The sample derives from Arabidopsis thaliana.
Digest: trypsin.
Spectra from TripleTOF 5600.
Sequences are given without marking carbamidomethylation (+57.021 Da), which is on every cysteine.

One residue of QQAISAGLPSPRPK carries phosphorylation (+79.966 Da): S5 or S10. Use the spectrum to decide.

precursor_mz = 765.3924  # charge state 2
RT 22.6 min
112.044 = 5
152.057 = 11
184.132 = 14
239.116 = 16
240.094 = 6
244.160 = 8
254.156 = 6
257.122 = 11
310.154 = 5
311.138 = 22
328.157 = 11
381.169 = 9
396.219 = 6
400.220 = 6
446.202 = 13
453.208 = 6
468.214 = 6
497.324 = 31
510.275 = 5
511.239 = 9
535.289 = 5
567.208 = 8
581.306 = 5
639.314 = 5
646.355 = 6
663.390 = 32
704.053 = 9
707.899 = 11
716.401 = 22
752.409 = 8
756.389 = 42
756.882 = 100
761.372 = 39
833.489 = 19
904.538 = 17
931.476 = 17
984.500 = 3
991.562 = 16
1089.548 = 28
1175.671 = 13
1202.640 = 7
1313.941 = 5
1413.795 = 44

The ions y6 at 761.372 and y8 at 931.476 fit S10 and not S5. The peptide is QQAISAGLPS[Phospho]PRPK; the site is S10.

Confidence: 0.99
Peak assignments: prec-17^2+ 756.882, prec-18^2+ 756.389, y6 761.372, y6-98 663.390, y4 497.324, y10 1089.548, b3-17 311.138, prec-98^2+ 716.401, y8-98 833.489, y9-98 904.538, y8 931.476, b2-18 239.116, y10-98 991.562, y12-98 1175.671, b2 257.122, b3 328.157, b5-17 511.239, y2 244.160, b8-17 752.409, y11 1202.640, b2-17 240.094, internal QAIS 400.220, b3-18 310.154, b5-18 510.275, b6-18 581.306, b7-17 639.314, y9-18 984.500